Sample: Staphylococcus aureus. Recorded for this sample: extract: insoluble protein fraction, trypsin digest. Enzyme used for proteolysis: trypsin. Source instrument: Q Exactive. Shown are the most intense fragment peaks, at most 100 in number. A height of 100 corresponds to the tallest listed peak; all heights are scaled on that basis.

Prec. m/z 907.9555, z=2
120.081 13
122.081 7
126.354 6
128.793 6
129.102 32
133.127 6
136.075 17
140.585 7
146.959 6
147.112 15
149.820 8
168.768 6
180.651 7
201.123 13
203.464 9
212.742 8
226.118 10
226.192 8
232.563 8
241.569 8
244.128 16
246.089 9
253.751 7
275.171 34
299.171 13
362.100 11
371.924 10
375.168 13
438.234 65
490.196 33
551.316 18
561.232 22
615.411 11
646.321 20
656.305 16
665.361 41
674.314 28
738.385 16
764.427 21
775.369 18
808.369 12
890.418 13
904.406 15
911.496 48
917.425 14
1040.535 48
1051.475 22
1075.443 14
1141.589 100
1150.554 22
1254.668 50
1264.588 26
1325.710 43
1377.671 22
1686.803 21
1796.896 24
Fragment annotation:
y1 +K: 147.11
y3 +GA: 275.17
y4 +Y: 438.23
y5 +I: 551.32
y6 +N: 665.36
y7 +V: 764.43
y8 +F: 911.50
y9 +E: 1040.54
y10 +T: 1141.59
y11 +L: 1254.67
y12 +A: 1325.71
y15 +DMD: 1686.80
b2 +KD: 244.13
b3 +M: 375.17
b4 +D: 490.20
b5 +A: 561.23
b6 +L: 674.31
b7 +T: 775.37
b8 +E: 904.41
b9 +F: 1051.48
b10 +V: 1150.55
b11 +N: 1264.59
b12 +I: 1377.67
y1-H2O: 129.10
y2-NH3: 201.12
b2-H2O: 226.12
b6-H2O: 656.31
a6: 646.32
internal DMD: 362.10
imm F: 120.08
imm Y: 136.08
ID: KDMDALTEFVNIYGAK - very strong
PTMs: none
Chemical formula: C81H127N19O26S
Calculated mass: 1813.8920 Da
Mass error: +2.4 ppm
Cleavages seen: 14 of 15
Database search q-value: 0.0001
Protein's organism: Staphylococcus aureus
Neutral mass: 1813.896 Da